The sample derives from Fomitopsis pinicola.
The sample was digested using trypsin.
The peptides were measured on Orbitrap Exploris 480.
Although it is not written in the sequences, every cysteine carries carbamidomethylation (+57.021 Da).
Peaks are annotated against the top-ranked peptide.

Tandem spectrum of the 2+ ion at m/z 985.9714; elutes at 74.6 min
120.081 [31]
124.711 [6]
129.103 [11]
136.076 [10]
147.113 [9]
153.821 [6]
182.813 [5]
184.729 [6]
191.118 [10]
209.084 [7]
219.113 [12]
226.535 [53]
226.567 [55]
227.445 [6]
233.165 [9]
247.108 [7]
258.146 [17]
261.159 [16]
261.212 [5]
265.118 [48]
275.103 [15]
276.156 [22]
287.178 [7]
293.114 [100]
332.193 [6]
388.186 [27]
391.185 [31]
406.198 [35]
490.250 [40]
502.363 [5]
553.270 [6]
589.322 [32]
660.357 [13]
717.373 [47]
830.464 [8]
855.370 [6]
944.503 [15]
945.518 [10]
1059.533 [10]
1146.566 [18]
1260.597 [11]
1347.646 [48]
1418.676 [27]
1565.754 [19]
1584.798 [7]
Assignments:
147.113 → y1
276.156 → y2
391.185 → y3
490.250 → y4
589.322 → y5
660.357 → y6
717.373 → y7
830.464 → y8
944.503 → y9
1059.533 → y10
1146.566 → y11
1260.597 → y12
1347.646 → y13
1418.676 → y14
1565.754 → y15
293.114 → b2
406.198 → b3
553.270 → b4
129.103 → y1-18
258.146 → y2-18
275.103 → b2-18
388.186 → b3-18
265.118 → a2
191.118 → internal FA-28
219.113 → internal FA
233.165 → internal LF-28
261.159 → internal LF
120.081 → imm F
136.076 → imm Y
Putative IDs:
  EYLFASNSDNLGAVVDEK - 99%
Explained intensity: 78% | Cleavages seen: 16 of 17 | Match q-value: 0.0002 | Protein match: UTP--glucose-1-phosphate uridylyltransferase (FOMPIDRAFT_1160135, S8EHB2) | Residues: 245-262 | Precursor neutral mass: 1969.928 Da | Order not fixed by the main ion series: E1-Y2